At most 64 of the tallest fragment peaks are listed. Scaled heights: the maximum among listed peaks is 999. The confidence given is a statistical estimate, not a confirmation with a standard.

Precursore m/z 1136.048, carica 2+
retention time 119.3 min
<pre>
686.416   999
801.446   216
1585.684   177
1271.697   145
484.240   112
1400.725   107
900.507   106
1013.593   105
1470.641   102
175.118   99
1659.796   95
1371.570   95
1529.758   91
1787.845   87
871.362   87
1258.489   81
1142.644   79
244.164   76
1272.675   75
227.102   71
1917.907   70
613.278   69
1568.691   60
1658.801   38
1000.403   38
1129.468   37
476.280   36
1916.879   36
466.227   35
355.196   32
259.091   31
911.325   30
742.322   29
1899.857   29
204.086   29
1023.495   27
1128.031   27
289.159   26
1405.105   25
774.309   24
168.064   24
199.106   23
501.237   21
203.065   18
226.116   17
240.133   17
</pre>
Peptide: PEKEEEEEEELVDPLTTVR
Certainty: very high, 99%
Could also be: -
Calculated monoisotopic mass: 2270.0802 Da
Explained intensity: 78%
Cleavages seen: 14 of 18
Precursor neutral mass: 2270.081 Da
Cleavage: one end was not made by the enzyme
Peak annotations: y6 = 686.42, y7 = 801.45, b13 = 1585.68, b4 = 484.24, y12 = 1400.73, y8 = 900.51, y9 = 1013.59, b12 = 1470.64, y1 = 175.12, b11 = 1371.57, y13 = 1529.76, y15 = 1787.85, b7 = 871.36, b10 = 1258.49, y10 = 1142.64, b2 = 227.10, b5 = 613.28, y14 = 1658.80, b8 = 1000.40, y4 = 476.28, y16 = 1916.88, b4-H2O = 466.23, b3 = 355.20, int EE = 259.09, b6 = 742.32, y16-NH3 = 1899.86, a2 = 199.11

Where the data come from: Organisms in this study: Macaca mulatta and Rattus norvegicus. Recorded for this sample: material: dorsolateral prefrontal cortex; time: 15.5 years of age; age group: young; extract: heat-stable fraction, total lysate (unenriched). The protease here was trypsin. Instrument of acquisition: Q Exactive.